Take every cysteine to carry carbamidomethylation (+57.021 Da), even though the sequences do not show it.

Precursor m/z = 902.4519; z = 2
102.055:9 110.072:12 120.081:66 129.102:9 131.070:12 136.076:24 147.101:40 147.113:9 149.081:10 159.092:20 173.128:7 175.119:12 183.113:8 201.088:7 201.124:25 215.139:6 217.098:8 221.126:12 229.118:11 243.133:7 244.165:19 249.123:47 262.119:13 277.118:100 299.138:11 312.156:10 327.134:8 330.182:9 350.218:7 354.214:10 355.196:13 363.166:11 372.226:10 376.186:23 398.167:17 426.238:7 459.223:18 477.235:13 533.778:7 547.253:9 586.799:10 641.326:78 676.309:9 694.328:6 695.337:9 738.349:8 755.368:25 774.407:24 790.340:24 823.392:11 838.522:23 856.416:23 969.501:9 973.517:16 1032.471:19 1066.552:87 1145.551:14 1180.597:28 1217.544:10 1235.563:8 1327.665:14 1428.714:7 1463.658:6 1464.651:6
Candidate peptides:
1. FEVTFNPLTNPGDQPK	0.99
Elemental formula: C82H122N20O26
Theoretical neutral mass: 1802.8839 Da
Intensity explained: 64%
Backbone bonds with an ion: 12 of 15
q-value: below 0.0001
From protein: Fibrocystin-L (CHLRE_07g340450v5, A0A2K3DKH4)
Residues: 836-851
Organism: Chlamydomonas reinhardtii
Measured neutral mass: 1802.889 Da
Fragment annotation:
m/z 102.055: Imm-E
m/z 120.081: Imm-F
m/z 129.102: y1-H2O
m/z 147.113: y1
m/z 173.128: int VT-CO
m/z 183.113: int VT-H2O
m/z 201.124: int VT
m/z 215.139: int LT
m/z 229.118: int EV
m/z 244.165: y2
m/z 249.123: a2
m/z 262.119: int FN
m/z 277.118: b2
m/z 354.214: y3-H2O
m/z 355.196: y3-NH3
m/z 363.166: int TFN
m/z 372.226: y3
m/z 376.186: b3
m/z 398.167: int PGDQ
m/z 426.238: int NPLT
m/z 459.223: b4-H2O
m/z 477.235: b4
m/z 533.778: y10++
m/z 641.326: y6
m/z 738.349: b6
m/z 755.368: y7
m/z 856.416: y8
m/z 969.501: y9
m/z 1066.552: y10
m/z 1180.597: y11
m/z 1327.665: y12
m/z 1428.714: y13

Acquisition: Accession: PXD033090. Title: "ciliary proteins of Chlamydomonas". The sample under study is from Chlamydomonas reinhardtii. Recorded for this sample: strain: 21gr (CC-1690, mt+); genotype: wild type; material: cilia. Proteolytic enzyme: trypsin. Mass spectrometer Q Exactive HF, fragmentation HCD.